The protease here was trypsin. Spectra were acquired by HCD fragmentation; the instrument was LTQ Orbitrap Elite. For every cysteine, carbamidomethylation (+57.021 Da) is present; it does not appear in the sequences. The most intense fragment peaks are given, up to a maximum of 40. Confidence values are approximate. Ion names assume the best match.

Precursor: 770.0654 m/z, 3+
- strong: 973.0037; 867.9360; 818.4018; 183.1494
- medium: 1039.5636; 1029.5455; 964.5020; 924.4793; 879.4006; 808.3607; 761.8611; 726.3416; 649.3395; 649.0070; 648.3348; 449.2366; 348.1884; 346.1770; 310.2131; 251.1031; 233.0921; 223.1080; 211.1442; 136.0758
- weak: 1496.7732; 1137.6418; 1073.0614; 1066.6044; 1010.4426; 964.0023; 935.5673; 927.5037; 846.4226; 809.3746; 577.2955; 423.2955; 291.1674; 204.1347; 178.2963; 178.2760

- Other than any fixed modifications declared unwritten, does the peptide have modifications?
  Modifications to report: none.

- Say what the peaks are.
  204.1347: y2 +GK; 291.1674: y3 +S; 348.1884: y4 +G; 449.2366: y5 +T; 577.2955: y6 +Q; 648.3348: y7 +A; 808.3607: y8 +C; 879.4006: y9 +A; 1010.4426: y10 +M; 726.3416: y14^2; 761.8611: y15^2 +A; 818.4018: y16^2 +L; 867.9360: y17^2 +V; 924.4793: y18^2 +I; 973.0037: y19^2 +P; 649.0070: y19^3; 1029.5455: y20^2 +I; 1073.0614: y21^2 +S; 251.1031: b2 +YS; 964.0023: y19-H2O^2; 233.0921: b2-H2O; 346.1770: b3-H2O; 223.1080: a2; 183.1494: IP-CO internal; 211.1442: IP internal; 310.2131: PIV internal; 423.2955: IPIV internal; 136.0758: immonium Y; 649.3395: y19^3 iso1; 964.5020: y19-H2O^2 iso1

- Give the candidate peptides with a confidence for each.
  YSIPIVLAGRDLMACAQTGSGK
Match probability: 99%
Other contenders: none